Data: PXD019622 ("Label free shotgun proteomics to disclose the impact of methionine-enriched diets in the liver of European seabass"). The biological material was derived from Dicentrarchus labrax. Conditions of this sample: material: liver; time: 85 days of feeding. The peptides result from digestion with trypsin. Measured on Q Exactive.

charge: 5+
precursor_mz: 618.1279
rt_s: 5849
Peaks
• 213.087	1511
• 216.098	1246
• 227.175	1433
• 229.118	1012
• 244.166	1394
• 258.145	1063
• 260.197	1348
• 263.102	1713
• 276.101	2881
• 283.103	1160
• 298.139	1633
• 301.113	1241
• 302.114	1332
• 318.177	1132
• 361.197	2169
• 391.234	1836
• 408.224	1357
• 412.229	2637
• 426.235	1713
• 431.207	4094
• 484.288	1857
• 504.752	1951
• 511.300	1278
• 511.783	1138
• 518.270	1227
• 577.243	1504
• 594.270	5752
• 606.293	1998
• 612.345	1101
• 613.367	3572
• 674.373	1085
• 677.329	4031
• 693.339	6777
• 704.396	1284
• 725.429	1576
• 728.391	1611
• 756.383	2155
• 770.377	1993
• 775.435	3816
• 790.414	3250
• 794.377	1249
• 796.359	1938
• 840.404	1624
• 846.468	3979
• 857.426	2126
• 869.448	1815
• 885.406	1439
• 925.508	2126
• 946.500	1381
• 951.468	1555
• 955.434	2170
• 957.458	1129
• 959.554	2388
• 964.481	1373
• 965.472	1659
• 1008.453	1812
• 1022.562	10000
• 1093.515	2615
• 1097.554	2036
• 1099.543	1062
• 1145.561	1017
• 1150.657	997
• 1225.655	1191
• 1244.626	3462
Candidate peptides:
1. KGNMYVFDIVDRDGNLVKPAEIQSHLK (0.90)
Mods: none; Elemental formula: C137H220N38O41S; Backbone bonds with an ion: 12 of 26; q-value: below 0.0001; Precursor neutral mass: 3085.603 Da
Identified fragments:
260.197 y2
298.139 PAE internal
426.235 KPAE internal
431.207 b4
484.288 y4
511.783 y9++
577.243 b5-NH3
594.270 b5
612.345 y5
693.339 b6
725.429 y6
840.404 b7
925.508 y8
955.434 b8
1022.562 y9
1150.657 y10